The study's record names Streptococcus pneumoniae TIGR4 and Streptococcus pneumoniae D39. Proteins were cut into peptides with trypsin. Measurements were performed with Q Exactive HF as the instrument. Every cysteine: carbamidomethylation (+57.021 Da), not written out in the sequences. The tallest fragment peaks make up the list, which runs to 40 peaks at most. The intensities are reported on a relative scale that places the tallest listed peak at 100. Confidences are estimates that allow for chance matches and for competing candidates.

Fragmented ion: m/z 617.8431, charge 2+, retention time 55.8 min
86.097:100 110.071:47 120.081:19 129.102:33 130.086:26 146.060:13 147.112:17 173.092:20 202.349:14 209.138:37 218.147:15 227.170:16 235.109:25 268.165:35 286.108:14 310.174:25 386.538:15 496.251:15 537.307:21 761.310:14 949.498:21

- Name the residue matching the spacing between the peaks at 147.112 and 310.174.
  With a residue mass of 163.063, tyrosine (Y) matches the gap of 163.062.

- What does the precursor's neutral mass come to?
  M = (m/z − 1.00728) × 2 = 1233.672 Da.

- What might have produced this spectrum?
  ATIANQVNLYK
Match confidence: 99%

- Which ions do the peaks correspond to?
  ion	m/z
immonium L/I	86.097
y1-H2O	129.102
y1-NH3	130.086
y1	147.112
b2	173.092
b3-H2O	268.165
y2	310.174
y4	537.307
y8	949.498

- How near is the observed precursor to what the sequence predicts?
  The m/z calculates to 617.8431, so the error is -0.1 ppm.